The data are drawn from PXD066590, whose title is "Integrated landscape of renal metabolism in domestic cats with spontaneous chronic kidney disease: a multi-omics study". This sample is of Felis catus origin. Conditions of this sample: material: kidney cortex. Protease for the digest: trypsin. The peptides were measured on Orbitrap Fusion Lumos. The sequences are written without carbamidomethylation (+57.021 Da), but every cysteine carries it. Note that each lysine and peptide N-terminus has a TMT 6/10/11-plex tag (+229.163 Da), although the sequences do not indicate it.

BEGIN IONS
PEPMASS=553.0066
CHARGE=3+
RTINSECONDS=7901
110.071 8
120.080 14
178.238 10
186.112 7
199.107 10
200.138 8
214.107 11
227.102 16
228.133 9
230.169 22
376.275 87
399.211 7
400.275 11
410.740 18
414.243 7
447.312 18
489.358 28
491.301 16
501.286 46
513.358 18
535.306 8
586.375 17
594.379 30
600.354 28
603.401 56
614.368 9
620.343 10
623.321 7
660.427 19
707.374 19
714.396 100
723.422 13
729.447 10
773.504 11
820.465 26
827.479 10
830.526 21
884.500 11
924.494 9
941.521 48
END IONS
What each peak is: {"376.275": "y1 +K", "489.358": "y2 +L", "603.401": "y3 +N", "773.504": "y5 +GL", "830.526": "y6 +G", "501.286": "b3 +GVD", "600.354": "b4 +V", "714.396": "b5 +N", "827.479": "b6 +L", "884.500": "b7 +G", "941.521": "b8 +G", "586.375": "y3-NH3", "924.494": "b8-NH3", "200.138": "NL-CO internal", "228.133": "NL internal", "230.169": "tag ion"}
Interpretation: GVDVNLGGLNLK (confidence 0.99)
Formula: C68[13C]8H131N17[15N]2O21; Calculated monoisotopic mass: 1655.9976 Da; Mass error: +0.2 ppm; Share of listed intensity explained: 61%; Cleavages seen: 9 of 11; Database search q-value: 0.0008; From protein: AHNAK nucleoprotein (AHNAK, A0ABI8ARF9); Location: 5348-5359; Neutral mass: 1655.998 Da; Residues whose order the peaks leave open: G1-D3